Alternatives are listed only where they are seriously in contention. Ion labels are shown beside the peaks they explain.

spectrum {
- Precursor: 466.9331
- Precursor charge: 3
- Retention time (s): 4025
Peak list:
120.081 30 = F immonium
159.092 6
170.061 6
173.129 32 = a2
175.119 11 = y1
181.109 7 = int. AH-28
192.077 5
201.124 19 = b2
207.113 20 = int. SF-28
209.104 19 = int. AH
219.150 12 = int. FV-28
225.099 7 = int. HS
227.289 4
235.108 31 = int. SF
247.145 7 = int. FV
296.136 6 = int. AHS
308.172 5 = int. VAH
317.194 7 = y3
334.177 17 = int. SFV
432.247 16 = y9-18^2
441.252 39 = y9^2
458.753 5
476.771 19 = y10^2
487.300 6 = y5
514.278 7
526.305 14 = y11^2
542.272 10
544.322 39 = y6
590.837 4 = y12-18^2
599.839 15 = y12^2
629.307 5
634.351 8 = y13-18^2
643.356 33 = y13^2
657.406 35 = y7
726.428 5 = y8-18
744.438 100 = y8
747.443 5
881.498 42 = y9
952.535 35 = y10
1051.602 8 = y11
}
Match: ISFVAHSLGGLAAR (very strong, 99%)
PTMs: none
Formula: C63H103N19O17
Calculated monoisotopic mass: 1397.7779 Da
Precursor mass error: -0.3 ppm
Cleavages seen: 11 of 13
Stretches of unproven order: G10-L11

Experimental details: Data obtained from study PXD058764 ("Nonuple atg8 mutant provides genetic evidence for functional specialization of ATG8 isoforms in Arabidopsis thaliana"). The biological material was derived from Arabidopsis thaliana. Conditions of this sample: strain: Col-0; material: seedlings, 7-day-old; extract: streptavidin pull-down of biotinylated proteins, on-bead trypsin digest. Protease for the digest: trypsin. Run on Orbitrap Exploris 480, fragmented with HCD.